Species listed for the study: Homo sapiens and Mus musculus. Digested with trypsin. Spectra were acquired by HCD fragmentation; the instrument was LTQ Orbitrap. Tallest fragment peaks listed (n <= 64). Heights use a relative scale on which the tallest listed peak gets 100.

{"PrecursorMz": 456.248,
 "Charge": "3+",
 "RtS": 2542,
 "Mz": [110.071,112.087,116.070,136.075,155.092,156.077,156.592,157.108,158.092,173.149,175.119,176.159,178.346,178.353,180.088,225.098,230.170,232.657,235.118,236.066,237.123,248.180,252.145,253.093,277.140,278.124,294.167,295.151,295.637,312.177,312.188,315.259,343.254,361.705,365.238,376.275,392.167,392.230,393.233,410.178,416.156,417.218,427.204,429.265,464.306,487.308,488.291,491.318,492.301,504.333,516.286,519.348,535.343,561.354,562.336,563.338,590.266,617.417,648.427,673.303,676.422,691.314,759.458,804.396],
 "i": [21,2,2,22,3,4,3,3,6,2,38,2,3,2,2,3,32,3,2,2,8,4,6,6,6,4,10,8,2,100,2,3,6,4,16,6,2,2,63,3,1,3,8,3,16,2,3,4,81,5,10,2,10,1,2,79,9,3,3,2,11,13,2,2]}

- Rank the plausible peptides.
  [TMT6plex]-YVALTYDHR
Estimated probability: 0.99
Other candidates: none close

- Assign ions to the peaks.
  312.177 (y2), 492.301 (b2), 563.338 (b3), 393.233 (b1), 175.119 (y1), 230.170 (tag ion), 136.075 (Imm-Y), 110.071 (Imm-H), 464.306 (a2), 365.238 (a1), 691.314 (y5), 676.422 (b4), 535.343 (a3), 294.167 (y2-H2O), 590.266 (y4), 295.151 (y2-NH3), 427.204 (y3), 253.093 (DH internal), 158.092 (y1-NH3), 648.427 (a4), 156.592 (y2 2+), 157.108 (y1-H2O), 410.178 (y3-NH3), 225.098 (DH-CO internal), 673.303 (y5-H2O), 759.458 (b5-H2O), 295.637 (y4 2+), 112.087 (Imm-R-NH3), 804.396 (y6), 416.156 (YDH internal)

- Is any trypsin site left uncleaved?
  No, none.

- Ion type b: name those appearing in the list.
  b1, b2, b3 and b4.

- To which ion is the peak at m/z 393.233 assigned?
  The ion b1 gives the peak at m/z 393.233; it corresponds to the first residue (Y), charge 1+.